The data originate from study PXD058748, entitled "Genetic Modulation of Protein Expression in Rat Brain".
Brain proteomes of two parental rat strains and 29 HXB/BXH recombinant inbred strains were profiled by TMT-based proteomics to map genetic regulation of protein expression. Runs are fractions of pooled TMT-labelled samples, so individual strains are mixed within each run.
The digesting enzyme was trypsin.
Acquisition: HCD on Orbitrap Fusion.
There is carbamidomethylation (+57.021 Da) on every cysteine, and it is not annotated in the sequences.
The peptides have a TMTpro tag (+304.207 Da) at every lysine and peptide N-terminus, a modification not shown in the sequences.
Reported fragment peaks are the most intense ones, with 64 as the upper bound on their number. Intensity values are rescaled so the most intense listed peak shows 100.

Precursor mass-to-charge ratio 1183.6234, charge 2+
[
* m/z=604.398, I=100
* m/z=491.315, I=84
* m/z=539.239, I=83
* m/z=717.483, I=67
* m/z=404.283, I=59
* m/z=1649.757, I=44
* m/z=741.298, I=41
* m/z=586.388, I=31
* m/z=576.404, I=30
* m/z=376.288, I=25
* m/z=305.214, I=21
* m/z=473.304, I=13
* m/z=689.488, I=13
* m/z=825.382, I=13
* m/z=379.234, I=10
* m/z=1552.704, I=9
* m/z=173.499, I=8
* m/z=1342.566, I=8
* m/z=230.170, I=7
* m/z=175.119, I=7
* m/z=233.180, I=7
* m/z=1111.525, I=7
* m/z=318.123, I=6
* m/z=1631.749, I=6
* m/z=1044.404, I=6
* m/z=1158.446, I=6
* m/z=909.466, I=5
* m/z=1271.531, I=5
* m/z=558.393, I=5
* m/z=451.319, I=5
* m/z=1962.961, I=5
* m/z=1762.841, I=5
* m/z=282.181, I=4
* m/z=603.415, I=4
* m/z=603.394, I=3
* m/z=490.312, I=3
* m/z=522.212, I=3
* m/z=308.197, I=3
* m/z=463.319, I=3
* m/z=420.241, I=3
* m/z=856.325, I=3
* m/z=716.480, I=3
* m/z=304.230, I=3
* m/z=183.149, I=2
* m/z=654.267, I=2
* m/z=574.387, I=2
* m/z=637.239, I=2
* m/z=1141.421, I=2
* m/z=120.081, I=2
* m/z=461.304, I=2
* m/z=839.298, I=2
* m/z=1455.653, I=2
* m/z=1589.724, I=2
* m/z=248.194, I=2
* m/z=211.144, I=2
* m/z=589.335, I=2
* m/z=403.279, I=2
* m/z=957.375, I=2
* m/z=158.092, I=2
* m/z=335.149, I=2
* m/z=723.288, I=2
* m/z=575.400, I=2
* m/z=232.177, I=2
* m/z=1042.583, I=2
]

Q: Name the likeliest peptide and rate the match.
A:
  VSIIPPIALNSTDSDGFCR [99%]

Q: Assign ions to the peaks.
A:
120.081: imm F
158.092: y1-NH3+
175.119: y1+
183.149: internal IP-CO
211.144: internal IP
282.181: internal PIA
305.214: tag ion
308.197: internal IPP
318.123: y2-NH3+
335.149: y2+
376.288: a1+
379.234: internal PPIA
404.283: b1+
463.319: a2+
473.304: b2-H2O+
491.315: b2+
522.212: y4-NH3+
539.239: y4+
576.404: a3+
586.388: b3-H2O+
604.398: b3+
637.239: y5-NH3+
654.267: y5+
689.488: a4+
717.483: b4+
723.288: y6-H2O+
741.298: y6+
825.382: y15++
839.298: y7-NH3+
856.325: y7+
957.375: y8+
1044.404: y9+
1141.421: y10-NH3+
1158.446: y10+
1271.531: y11+
1342.566: y12+
1455.653: y13+
1552.704: y14+
1631.749: y15-H2O+
1649.757: y15+
1762.841: y16+
1962.961: y18+

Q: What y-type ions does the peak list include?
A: y1, y2, y4, y5, y6, y7, y8, y9, y10, y11, y12, y13, y14, y15, y16 and y18.

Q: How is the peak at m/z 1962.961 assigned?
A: m/z 1962.961 corresponds to y18+, i.e. the last 18 residues (SIIPPIALNSTDSDGFCR), charge 1+.

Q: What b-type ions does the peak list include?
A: b1, b2, b3 and b4.

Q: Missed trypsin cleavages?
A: No site was missed.